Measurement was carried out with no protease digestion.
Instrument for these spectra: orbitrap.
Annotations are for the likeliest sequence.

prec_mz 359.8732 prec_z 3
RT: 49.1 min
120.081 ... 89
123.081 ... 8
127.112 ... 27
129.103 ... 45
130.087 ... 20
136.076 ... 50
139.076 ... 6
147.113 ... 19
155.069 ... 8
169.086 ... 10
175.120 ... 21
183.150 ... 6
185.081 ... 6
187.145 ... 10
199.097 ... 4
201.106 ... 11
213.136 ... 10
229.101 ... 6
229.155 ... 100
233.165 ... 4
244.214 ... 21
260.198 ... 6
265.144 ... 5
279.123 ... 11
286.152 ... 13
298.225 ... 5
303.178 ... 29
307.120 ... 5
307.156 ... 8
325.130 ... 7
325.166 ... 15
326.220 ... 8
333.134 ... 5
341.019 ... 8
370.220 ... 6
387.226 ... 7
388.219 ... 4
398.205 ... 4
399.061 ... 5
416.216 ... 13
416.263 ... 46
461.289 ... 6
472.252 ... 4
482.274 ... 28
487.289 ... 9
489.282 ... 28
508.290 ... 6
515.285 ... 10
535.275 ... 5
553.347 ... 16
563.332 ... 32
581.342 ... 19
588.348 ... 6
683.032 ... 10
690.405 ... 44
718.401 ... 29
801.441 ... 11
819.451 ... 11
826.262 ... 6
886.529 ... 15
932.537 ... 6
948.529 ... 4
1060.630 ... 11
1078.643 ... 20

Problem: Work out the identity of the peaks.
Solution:
y1 +R	175.120
y2 +Q	303.178
y3 +L	416.263
y4 +F	563.332
b4	416.216
b5 +V	515.285
b7 2+ +FL	388.219
y2-NH3	286.152
b4-H2O	398.205
a5	487.289
immonium F	120.081

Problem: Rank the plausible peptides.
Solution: KASEVFLQR, secure, 99%

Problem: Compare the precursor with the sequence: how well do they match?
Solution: Calc. m/z 359.8732, error -0.1 ppm.

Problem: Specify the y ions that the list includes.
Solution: y1, y2, y3 and y4.

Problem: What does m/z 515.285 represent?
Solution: m/z 515.285: b5, the first 5 residues (KASEV), charge 1+.

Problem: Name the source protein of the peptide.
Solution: RNA cytidine acetyltransferase (NAT10, Q9H0A0), residues 520 to 528.